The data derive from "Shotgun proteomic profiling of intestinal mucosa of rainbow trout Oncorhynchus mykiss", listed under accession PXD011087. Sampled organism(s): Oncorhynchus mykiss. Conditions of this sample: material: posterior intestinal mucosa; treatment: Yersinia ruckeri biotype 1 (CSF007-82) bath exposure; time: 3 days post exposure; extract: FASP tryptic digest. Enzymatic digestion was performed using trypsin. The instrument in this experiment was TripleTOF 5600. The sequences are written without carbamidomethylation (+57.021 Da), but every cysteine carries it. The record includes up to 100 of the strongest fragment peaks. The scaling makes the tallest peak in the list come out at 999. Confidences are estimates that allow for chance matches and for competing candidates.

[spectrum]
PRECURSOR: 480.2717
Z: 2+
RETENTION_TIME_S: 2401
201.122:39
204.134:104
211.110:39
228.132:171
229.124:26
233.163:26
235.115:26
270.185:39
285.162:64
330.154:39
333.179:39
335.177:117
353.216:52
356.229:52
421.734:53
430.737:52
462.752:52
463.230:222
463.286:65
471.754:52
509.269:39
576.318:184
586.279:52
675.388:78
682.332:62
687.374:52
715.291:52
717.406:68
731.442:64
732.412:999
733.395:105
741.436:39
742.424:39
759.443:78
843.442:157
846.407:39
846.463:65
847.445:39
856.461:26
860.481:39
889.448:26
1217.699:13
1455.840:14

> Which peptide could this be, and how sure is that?
VQGVLGAMGK
Estimated probability: 0.99

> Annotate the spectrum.
204.13 -> y2, 211.11 -> b2-NH3, 228.13 -> b2, 335.18 -> y3, 430.74 -> y9++, 463.23 -> y5, 471.75 -> prec-NH3++, 576.32 -> y6, 675.39 -> y7, 732.41 -> y8, 843.44 -> y9-NH3, 860.48 -> y9

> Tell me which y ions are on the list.
y2, y3, y5, y6, y7, y8 and y9.

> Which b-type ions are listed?
b2.